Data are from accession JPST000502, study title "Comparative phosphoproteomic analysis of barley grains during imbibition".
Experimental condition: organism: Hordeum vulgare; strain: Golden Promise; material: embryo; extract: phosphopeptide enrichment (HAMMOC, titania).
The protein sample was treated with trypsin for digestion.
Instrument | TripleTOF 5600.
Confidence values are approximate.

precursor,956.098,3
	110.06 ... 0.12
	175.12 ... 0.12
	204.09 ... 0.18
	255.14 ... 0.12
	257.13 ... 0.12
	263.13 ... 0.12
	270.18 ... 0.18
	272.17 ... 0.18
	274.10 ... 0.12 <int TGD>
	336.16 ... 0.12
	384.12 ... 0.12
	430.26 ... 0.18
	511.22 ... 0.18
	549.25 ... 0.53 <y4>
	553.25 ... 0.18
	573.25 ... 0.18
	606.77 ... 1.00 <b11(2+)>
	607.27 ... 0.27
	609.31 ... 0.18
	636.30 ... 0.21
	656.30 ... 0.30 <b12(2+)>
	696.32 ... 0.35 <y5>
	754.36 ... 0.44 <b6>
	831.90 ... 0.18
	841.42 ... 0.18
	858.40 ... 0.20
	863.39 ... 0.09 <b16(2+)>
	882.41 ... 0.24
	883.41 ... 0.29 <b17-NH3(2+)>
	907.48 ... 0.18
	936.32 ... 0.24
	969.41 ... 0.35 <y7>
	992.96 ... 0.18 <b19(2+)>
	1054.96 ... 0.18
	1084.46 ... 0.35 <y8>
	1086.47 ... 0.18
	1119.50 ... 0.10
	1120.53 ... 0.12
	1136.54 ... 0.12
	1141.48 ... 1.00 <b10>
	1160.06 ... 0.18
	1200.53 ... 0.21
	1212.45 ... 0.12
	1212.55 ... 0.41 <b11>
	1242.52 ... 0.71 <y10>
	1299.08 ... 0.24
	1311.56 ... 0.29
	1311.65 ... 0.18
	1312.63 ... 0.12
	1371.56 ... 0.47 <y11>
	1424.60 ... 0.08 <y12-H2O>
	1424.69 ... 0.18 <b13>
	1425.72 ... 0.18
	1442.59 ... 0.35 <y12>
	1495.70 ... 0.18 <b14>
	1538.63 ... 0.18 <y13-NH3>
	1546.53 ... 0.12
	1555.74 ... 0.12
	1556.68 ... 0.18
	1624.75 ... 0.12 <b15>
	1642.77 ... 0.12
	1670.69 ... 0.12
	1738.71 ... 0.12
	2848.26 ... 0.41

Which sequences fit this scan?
{"HIQDM(+15.99)LTGDNAVLAETGDSWFNC(+57.02)QK": "99%"}

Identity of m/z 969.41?
m/z 969.41 is labelled y7, which refers to the last 7 residues (SWFNCQK), charge 1+.